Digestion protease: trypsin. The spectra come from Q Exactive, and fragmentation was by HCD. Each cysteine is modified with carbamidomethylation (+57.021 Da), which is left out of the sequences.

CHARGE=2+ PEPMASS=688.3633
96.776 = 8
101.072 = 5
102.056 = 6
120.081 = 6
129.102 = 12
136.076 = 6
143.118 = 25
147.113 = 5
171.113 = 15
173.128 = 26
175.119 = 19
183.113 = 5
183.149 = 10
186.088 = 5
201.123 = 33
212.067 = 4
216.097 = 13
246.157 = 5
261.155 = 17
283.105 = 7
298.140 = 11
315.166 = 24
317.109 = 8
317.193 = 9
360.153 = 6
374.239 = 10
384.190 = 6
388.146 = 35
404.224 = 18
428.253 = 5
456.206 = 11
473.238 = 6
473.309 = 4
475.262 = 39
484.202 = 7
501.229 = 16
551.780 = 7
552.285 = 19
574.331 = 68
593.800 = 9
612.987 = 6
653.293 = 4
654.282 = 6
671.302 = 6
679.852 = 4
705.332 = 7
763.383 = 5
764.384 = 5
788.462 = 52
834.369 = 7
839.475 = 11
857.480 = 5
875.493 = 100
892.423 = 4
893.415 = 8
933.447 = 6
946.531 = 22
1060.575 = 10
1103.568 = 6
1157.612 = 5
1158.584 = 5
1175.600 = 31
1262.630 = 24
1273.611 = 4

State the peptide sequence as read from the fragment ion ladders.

For precursor m/z 688.3633 and charge 2+: neutral mass 1374.712 Da.

y-ion ladder, read starting at the C-terminus, from H2O plus a proton (19.018):
y1 175.119: +156.101 = R
y2 246.157: +71.038 = A
y3 317.193: +71.036 = A
y4 404.224: +87.031 = S
y5 475.262: +71.038 = A
y6 574.331: +99.069 = V
y8 788.462: +214.131 = possibly L/I + T
y9 875.493: +87.031 = S
y10 946.531: +71.038 = A
y11 1060.575: +114.044 = N
y12 1175.600: +115.025 = a gap consistent with D
y13 1262.630: +87.030 = S
Last y -> MH+ (whole peptide): 113.09 = L/I

Stepping through the b ions from the N-terminus, beginning from a proton (1.007):
b2 201.123: +200.116 = possibly L/I + S, or T + V
b ion 501.229: +300.106 = possibly H + Y, or N + W

Sequence with mass gaps: LS(115.025 Da)NAS(214.131 Da)VASAAR. Any L could be I.

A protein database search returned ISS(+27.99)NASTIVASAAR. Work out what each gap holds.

115.025 Da is S(+27.99), whose residues add up to 115.027.
214.131 Da is TI, whose residues add up to 214.132.
The whole peptide comes to 1374.710 Da, against 1374.712 measured.

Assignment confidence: 0.90
Peak assignments:
143.12,VA-CO internal
171.11,VA internal
173.13,a2
175.12,y1
183.11,b2-H2O
186.09,NA internal
201.12,b2
246.16,y2
298.14,b3-H2O
317.11,SS(+27.99)N internal
317.19,y3
388.15,SS(+27.99)NA internal
404.22,y4
473.24,a5
475.26,y5
484.20,b5-NH3
501.23,b5
574.33,y6
671.30,b7-H2O
679.85,precursor-NH3++
788.46,y8
857.48,y9-H2O
875.49,y9
946.53,y10
1060.58,y11
1158.58,y12-NH3
1175.60,y12
1262.63,y13